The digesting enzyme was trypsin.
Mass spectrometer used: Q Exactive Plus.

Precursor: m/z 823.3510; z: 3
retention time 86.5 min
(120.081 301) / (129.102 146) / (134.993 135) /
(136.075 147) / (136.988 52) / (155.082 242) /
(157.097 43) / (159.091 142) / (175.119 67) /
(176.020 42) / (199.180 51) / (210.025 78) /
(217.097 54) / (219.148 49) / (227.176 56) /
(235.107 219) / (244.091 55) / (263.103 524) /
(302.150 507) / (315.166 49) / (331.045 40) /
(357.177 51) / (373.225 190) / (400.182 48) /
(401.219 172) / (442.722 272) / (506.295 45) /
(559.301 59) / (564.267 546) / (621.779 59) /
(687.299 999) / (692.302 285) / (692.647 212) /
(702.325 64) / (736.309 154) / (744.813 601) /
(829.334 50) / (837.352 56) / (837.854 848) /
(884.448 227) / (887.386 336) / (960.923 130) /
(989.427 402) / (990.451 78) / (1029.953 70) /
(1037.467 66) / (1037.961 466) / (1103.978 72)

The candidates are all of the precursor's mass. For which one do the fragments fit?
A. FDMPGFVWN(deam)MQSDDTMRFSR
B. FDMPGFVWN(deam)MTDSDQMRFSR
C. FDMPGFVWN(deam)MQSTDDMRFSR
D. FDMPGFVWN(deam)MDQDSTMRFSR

FDMPGFVWN(deam)MDQDSTMRFSR (D). Matched ions (b and y): 10 for A, 10 for B, 10 for C and 13 for D.

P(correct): 99%
Fragment assignments:
mz,ion
175.12,y1
884.45,y7
442.72,y7^2
564.27,y9^2
621.78,y10^2
687.30,y11^2
744.81,y12^2
837.85,y13^2
887.39,y14^2
960.92,y15^2
989.43,y16^2
1037.96,y17^2
263.10,b2
736.31,y12-NH3^2
829.33,y13-NH3^2
235.11,a2
155.08,PG internal
244.09,DQ internal
302.15,PGF internal
401.22,PGFV internal
702.33,PGFVWN(deam) internal
120.08,Imm-F
159.09,Imm-W